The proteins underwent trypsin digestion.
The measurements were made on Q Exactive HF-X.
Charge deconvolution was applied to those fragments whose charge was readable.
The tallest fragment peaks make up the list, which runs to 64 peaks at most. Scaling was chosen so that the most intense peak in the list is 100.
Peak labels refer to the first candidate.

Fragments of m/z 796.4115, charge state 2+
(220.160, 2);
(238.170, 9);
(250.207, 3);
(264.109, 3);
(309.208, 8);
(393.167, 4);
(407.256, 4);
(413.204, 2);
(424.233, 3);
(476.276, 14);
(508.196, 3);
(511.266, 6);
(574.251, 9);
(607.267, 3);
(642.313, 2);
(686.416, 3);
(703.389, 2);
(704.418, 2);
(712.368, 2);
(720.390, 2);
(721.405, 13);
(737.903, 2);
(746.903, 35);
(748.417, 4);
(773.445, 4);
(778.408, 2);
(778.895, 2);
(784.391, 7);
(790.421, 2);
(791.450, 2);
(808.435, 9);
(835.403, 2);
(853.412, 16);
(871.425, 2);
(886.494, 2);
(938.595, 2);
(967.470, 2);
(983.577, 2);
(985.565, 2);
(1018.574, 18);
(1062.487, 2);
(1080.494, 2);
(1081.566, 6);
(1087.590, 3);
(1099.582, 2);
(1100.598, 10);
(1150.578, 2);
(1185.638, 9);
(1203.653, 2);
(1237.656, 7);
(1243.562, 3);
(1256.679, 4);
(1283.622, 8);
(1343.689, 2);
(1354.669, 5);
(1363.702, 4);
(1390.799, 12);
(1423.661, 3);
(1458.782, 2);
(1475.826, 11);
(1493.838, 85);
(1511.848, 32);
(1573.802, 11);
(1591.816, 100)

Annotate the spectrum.
precursor+ (1591.816), y10+ (1018.574), b7-H2O+ (853.412), b4-H3PO4+ (476.276), y7+ (721.405), y8+ (808.435), y2+ (238.170), b4+ (574.251), b11-H3PO4+ (1185.638), b11+ (1283.622), y3+ (309.208), b6+ (784.391), y5+ (511.266), b9+ (1081.566), b12+ (1354.669), b12-H3PO4+ (1256.679), b3+ (407.256), b7-H3PO4+ (773.445), b13-H2O+ (1423.661), y4+ (424.233), y11-H3PO4+ (1087.590), b6-H3PO4+ (686.416), y2-H2O+ (220.160), b9-H3PO4+ (983.577), internal PLSD (413.204), y8-H2O+ (790.421), y7-H2O+ (703.389), b11++ (642.313), b7+ (871.425), b10-H2O+ (1150.578)

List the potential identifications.
MLR(+6)S(ph)PISPLSDASK(+4)
Confidence: secure, 99%

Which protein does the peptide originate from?
AF4/FMR2 family member 3 (AFF3, P51826), residues 875 to 888.

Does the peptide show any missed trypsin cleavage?
There are none.